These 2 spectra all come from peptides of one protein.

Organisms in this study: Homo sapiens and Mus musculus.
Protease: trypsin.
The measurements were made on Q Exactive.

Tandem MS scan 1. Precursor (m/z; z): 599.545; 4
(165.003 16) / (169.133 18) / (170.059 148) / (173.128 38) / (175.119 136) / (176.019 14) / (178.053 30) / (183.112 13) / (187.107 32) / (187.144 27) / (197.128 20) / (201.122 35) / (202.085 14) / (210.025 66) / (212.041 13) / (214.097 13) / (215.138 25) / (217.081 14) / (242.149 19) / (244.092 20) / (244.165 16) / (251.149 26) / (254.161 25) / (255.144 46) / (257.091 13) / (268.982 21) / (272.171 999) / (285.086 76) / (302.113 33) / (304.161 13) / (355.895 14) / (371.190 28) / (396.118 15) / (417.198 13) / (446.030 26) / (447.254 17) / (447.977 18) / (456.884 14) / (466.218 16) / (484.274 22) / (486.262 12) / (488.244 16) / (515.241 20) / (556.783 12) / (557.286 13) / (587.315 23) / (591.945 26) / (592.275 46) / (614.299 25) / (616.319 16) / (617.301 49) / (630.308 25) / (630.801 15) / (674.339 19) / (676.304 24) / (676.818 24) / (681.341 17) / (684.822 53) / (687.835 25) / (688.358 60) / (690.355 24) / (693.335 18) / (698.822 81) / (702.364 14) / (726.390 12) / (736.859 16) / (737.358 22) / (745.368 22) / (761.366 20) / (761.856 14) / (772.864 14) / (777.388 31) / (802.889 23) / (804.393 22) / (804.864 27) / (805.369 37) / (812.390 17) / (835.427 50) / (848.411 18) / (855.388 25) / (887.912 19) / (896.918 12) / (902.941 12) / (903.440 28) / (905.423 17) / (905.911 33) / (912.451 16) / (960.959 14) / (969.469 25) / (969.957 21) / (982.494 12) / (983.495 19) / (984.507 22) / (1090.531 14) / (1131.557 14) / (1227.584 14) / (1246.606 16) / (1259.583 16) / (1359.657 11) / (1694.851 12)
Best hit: WDQSTFIGRANHFFTVTDPR - high, 99%
Peak assignments: TV-CO internal (173.128), y1 (175.119), TV-H2O internal (183.112), TV internal (201.122), TD internal (217.081), DQ internal (244.092), y2-H2O (254.161), y2-NH3 (255.144), y2 (272.171), b2 (302.113), TVTD internal (417.198), y4 (488.244), y5 (587.315), y10^2 (617.301), y6 (688.358), b12-NH3^2 (698.822), y7 (835.427), y8 (982.494), y17^2 (983.495), b11-NH3 (1259.583)

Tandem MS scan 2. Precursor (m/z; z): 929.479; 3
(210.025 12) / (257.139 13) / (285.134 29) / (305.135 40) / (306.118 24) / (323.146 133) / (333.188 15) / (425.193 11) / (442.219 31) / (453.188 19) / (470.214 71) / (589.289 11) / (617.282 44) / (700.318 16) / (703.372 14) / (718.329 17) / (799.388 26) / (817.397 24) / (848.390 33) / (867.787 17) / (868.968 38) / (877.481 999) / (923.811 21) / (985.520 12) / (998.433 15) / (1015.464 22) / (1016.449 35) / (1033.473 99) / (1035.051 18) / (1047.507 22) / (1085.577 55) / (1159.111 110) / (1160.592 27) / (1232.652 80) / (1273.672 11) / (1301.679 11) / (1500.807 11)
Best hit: ANHFFTVTDPRNILLTNEQLESAR - high, 99%
Peak assignments: HF-CO internal (257.139), HF internal (285.134), b3-H2O (305.135), b3-NH3 (306.118), b3 (323.146), y3 (333.188), a4 (442.219), b4-NH3 (453.188), b4 (470.214), a5 (589.289), b5 (617.282), b6-H2O (700.318), y6 (703.372), b6 (718.329), b7-H2O (799.388), b7 (817.397), y22^3 (867.787), y15-NH3^2 (868.968), y15^2 (877.481), parent-NH3^3 (923.811), y17^2 (985.520), b9-H2O (1015.464), b9-NH3 (1016.449), b9 (1033.473), y18^2 (1035.051), y9 (1047.507), y19^2 (1085.577), y20^2 (1159.111), y10 (1160.592), y21^2 (1232.652), y11 (1273.672), y13 (1500.807)

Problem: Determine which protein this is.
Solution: Sideroflexin-1 (SFXN1, Q9H9B4, Homo sapiens).

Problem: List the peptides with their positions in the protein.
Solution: WDQSTFIGRANHFFTVTDPR (16-35), ANHFFTVTDPRNILLTNEQLESAR (25-48).

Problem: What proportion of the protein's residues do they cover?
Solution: 33 of 322 amino acid residues (10%).